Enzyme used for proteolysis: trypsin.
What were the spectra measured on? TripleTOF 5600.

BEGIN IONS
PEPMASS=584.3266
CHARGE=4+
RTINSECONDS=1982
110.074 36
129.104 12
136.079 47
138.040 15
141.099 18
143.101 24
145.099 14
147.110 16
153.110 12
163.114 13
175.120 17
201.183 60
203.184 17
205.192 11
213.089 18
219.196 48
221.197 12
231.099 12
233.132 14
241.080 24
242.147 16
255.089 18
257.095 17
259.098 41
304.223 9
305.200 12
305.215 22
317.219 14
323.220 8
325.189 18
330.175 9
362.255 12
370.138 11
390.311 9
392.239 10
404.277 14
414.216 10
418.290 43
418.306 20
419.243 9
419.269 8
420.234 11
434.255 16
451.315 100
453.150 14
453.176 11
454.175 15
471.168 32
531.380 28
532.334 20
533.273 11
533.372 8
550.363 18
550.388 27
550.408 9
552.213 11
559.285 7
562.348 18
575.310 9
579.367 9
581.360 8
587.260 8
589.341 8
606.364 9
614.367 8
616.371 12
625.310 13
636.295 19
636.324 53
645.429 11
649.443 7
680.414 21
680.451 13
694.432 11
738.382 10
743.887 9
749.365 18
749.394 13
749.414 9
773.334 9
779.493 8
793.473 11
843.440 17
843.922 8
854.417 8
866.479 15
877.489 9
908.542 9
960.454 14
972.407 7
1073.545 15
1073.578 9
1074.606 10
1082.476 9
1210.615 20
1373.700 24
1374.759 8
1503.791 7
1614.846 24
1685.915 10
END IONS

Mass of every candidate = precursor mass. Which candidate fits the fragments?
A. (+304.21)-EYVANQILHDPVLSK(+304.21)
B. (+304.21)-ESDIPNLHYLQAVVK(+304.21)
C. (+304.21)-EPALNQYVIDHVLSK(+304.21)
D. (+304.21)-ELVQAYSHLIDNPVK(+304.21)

Option: B; peptide: (+304.21)-ESDIPNLHYLQAVVK(+304.21). Tally of matched b and y ions: 2 for A, 13 for B, 2 for C and 3 for D.

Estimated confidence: near certain
Ions assigned: 451.315 [y1+ +K(+304.21)], 550.388 [y2+ +V], 649.443 [y3+ +V], 793.473 [y11++], 434.255 [b1+ +(+304.21)-E], 636.324 [b3+ +SD], 749.394 [b4+ +I], 1073.578 [b7+ +PNL], 1210.615 [b8+ +H], 1373.700 [b9+ +Y], 743.887 [b10++ +L], 1614.846 [b11+ +Q], 843.440 [b12++ +A], 325.189 [internal-IPN], 414.216 [internal-LHY], 625.310 [internal-PNLHY], 305.215 [intact tag]